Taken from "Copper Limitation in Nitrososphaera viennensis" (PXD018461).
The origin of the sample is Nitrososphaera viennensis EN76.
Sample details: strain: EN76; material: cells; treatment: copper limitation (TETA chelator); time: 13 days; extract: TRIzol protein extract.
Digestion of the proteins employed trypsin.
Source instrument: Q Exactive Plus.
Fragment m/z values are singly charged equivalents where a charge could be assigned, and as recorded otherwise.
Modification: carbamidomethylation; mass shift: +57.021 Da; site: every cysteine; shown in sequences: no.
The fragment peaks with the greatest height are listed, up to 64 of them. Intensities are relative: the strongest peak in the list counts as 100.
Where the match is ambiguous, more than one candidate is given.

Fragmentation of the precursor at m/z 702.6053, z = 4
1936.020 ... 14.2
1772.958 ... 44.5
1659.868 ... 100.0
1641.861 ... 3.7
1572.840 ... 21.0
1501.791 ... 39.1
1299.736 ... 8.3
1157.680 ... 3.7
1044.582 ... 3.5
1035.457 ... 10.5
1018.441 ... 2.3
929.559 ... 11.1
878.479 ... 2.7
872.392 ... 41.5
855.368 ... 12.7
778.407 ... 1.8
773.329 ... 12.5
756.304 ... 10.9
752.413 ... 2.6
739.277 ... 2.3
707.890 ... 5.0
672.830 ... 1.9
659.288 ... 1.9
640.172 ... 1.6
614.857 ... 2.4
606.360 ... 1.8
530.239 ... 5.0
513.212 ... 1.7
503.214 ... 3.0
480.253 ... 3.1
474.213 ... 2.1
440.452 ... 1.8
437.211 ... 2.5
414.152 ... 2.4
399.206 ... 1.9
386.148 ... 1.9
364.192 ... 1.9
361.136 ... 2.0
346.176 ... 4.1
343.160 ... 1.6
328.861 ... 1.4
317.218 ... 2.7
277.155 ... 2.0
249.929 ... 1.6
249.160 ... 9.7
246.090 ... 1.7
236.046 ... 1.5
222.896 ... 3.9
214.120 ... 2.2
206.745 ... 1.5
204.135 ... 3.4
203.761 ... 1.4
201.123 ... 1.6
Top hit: MGGANVENVYLSASDAAIDQARKELGK
Conf.: firm
Precursor mass error: +0.0 ppm
Bond coverage: 17 of 26
Protein: DUF541 domain-containing protein (NVIE_006880, A0A060HH59)
Measured neutral mass: 2806.392 Da
Peak labels: 201.123 is int. LS, 204.135 is y2, 214.120 is int. NV, 246.090 is b3, 249.160 is int. YL-CO, 277.155 is int. YL, 317.218 is y3, 343.160 is int. NVE, 361.136 is int. SASD, 414.152 is b5-NH3, 513.212 is b6-NH3, 530.239 is b6, 614.857 is y11++, 659.288 is b7, 707.890 is y13++, 756.304 is b8-NH3, 773.329 is b8, 778.407 is y15-NH3++, 855.368 is b9-NH3, 872.392 is b9, 878.479 is y17-NH3++, 929.559 is y8, 1018.441 is b10-NH3, 1035.457 is b10, 1044.582 is y9, 1157.680 is y10, 1299.736 is y12, 1501.791 is y14, 1572.840 is y15, 1641.861 is y16-H2O, 1659.868 is y16, 1772.958 is y17, 1936.020 is y18